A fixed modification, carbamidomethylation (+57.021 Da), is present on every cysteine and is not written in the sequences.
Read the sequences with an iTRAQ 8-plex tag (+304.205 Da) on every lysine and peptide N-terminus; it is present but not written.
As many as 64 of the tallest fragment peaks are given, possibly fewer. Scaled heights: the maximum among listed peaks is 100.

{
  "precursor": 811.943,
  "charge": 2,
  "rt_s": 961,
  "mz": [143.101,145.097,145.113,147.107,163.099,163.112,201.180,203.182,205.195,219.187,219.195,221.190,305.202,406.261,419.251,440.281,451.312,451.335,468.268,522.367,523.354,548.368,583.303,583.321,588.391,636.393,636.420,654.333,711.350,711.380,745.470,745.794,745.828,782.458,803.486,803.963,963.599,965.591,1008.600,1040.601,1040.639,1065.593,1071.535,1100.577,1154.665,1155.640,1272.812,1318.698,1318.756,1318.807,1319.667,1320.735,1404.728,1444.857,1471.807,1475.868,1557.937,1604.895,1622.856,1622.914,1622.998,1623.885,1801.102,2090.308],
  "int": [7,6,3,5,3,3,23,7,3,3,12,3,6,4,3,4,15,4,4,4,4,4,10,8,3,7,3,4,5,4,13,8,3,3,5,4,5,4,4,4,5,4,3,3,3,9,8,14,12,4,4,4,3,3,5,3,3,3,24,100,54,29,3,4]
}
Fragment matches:
451.31  y1+
1040.60  y7+
1155.64  y8+
468.27  b1+
583.30  b2+
654.33  b3+
711.35  b4+
1071.54  b7+
440.28  a1+
Proposed peptide: YN(deam)AGVNFTK (prob. 0.75)

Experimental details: The sample was taken from Arachis hypogaea. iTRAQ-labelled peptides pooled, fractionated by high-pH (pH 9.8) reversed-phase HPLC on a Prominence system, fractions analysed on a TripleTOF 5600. Sample conditions: run type: fraction series; material: shell; extract: high-pH reversed-phase peptide fraction; itraq channels: mixed treatment conditions. The proteins were cleaved with trypsin. MS instrument: TripleTOF 5600.